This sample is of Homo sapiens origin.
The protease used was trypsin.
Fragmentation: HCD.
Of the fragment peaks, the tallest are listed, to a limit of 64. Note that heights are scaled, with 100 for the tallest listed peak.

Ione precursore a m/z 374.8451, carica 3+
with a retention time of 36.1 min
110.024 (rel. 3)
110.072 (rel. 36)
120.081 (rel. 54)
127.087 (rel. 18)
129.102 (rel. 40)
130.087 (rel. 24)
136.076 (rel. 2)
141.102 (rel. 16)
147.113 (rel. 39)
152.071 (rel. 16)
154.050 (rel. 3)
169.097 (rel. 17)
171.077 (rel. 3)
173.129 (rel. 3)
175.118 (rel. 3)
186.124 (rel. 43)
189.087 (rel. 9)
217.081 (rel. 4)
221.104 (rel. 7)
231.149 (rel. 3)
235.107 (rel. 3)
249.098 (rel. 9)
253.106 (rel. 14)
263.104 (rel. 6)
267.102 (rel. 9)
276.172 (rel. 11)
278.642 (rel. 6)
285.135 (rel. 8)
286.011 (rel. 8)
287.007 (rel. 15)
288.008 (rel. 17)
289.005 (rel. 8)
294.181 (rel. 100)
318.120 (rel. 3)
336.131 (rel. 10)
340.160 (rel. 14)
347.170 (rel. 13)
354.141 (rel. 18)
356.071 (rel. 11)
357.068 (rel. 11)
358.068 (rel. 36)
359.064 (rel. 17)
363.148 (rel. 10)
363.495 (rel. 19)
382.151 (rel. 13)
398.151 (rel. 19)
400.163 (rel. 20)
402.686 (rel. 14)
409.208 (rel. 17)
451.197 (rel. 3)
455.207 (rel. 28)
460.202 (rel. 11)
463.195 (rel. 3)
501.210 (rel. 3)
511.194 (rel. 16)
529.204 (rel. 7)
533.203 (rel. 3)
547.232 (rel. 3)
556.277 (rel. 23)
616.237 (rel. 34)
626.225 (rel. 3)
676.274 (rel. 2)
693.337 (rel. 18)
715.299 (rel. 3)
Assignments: y2 294.181, F immonium 120.081, a2 186.124, y1-H2O 129.102, y1 147.113, H immonium 110.072, y7++ 455.207, y1-NH3 130.087, y4 556.277, internal HFD 400.163, y5 693.337, internal SQ[+0.9840]H 354.141, y3 409.208, y6-H2O++ 402.686, y5++ 347.170, y2-H2O 276.172, internal SQ[+0.9840]H-H2O 336.131, internal SQ[+0.9840]-CO 189.087, internal HF 285.135, internal Q[+0.9840]HFD 529.204, internal FD 263.104, y4++ 278.642, internal SQ[+0.9840] 217.081, internal SQ[+0.9840]HF 501.210, internal FD-CO 235.107, internal HFDF 547.232
Sequences that fit:
1) NVSQ[+0.9840]HFDFK | 75%
2) N[+0.9840]VSQHFDFK | 25%
Taxon: Homo sapiens; Neutral mass: 1121.513 Da